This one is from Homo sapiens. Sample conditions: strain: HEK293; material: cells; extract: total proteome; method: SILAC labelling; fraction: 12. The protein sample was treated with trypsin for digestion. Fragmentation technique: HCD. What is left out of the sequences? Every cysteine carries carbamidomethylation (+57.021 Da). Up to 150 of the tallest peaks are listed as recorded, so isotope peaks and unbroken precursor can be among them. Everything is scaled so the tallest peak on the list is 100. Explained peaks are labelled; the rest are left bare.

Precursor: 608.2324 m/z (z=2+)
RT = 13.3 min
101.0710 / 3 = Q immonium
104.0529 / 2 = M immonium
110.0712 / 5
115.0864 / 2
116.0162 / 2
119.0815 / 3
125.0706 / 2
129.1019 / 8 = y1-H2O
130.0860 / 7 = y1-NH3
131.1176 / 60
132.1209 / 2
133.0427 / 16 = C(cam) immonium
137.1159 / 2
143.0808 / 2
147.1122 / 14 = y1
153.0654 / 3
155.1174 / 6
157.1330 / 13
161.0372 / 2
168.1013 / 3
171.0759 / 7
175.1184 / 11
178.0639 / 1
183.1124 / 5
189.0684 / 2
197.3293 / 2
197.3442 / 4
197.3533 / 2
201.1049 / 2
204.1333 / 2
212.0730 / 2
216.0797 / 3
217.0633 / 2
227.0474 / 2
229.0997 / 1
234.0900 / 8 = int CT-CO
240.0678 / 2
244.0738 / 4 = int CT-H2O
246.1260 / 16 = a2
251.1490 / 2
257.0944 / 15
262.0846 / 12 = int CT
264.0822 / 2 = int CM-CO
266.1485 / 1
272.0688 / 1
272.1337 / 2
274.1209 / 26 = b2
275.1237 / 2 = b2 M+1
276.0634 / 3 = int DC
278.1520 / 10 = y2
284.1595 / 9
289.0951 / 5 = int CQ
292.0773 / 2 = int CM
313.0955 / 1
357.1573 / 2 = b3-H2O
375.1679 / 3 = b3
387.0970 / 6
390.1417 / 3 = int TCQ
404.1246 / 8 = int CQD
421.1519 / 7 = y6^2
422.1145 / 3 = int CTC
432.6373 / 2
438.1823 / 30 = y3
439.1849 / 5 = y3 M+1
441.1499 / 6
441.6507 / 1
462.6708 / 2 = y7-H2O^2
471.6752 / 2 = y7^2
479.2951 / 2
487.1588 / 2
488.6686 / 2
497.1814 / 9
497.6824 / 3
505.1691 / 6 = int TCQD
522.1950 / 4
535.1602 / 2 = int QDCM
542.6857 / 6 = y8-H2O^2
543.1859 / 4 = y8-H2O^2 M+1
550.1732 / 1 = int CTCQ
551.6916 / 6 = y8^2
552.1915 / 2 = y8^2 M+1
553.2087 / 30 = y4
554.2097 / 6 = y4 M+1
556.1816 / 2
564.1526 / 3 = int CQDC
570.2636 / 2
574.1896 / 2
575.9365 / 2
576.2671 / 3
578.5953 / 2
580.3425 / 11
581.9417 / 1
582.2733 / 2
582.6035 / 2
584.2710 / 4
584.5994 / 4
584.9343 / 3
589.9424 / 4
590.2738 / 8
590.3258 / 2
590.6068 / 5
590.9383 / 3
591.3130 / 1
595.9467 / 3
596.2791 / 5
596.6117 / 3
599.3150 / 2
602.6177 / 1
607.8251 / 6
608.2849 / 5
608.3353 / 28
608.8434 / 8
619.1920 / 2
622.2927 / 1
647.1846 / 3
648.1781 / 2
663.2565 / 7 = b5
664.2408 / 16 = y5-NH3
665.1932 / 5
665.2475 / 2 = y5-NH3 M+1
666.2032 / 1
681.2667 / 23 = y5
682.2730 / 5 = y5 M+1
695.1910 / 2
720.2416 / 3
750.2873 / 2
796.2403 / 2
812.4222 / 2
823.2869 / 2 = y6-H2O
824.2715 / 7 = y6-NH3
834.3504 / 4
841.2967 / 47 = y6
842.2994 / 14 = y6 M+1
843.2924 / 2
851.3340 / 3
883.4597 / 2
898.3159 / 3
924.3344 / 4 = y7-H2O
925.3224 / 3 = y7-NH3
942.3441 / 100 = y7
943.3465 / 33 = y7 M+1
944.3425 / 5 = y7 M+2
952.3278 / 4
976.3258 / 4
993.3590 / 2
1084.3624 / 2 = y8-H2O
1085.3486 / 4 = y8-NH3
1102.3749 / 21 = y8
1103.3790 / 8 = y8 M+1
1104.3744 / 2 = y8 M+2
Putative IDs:
#1 LCTCQDCMK [99%]
Chemical formula: C45H78N14O17S4 | Precursor mass error: -4.1 ppm | Organism: Homo sapiens